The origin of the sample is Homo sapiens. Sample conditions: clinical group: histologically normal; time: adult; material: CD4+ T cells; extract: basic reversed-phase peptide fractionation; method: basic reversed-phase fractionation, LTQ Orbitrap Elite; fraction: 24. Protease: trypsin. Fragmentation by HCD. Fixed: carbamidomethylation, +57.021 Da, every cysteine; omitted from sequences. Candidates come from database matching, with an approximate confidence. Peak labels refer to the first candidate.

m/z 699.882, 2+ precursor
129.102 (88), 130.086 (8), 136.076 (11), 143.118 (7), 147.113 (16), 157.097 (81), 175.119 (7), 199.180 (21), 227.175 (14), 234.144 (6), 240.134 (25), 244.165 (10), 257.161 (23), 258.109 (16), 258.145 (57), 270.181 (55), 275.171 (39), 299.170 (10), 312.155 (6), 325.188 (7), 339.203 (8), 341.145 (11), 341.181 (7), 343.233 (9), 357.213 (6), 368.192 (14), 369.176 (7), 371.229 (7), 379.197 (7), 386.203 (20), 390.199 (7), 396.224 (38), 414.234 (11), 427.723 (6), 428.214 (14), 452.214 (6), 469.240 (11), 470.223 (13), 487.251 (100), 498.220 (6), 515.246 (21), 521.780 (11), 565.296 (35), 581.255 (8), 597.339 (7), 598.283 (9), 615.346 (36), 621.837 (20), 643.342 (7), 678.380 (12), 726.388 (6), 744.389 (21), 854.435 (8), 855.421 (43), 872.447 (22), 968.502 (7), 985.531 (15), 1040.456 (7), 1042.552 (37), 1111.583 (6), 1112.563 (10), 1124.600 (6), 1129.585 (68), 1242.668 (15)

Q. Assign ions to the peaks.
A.
129.102 a1
130.086 y1-NH3
147.113 y1
157.097 b1
257.161 y2-H2O
258.109 int. QE
258.145 y2-NH3
270.181 b2
275.171 y2
299.170 int. GLQ
339.203 b3-H2O
341.145 int. PDQ
341.181 int. KPD
357.213 b3
368.192 int. QEK-H2O
371.229 int. LSGL
386.203 int. QEK
390.199 y3
396.224 b4-H2O
414.234 b4
427.723 y7-H2O++
428.214 y7-NH3++
469.240 y4-H2O
470.223 y4-NH3
487.251 y4
521.780 y9++
565.296 y10++
597.339 y5-H2O
615.346 y5
621.837 y11++
744.389 y6
854.435 y7-H2O
855.421 y7-NH3
872.447 y7
968.502 y8-NH3
985.531 y8
1042.552 y9
1111.583 y10-H2O
1112.563 y10-NH3
1124.600 b10
1129.585 y10
1242.668 y11

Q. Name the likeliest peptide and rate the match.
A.
  [Carbamyl]-LLSGLQEKPDQK - 0.99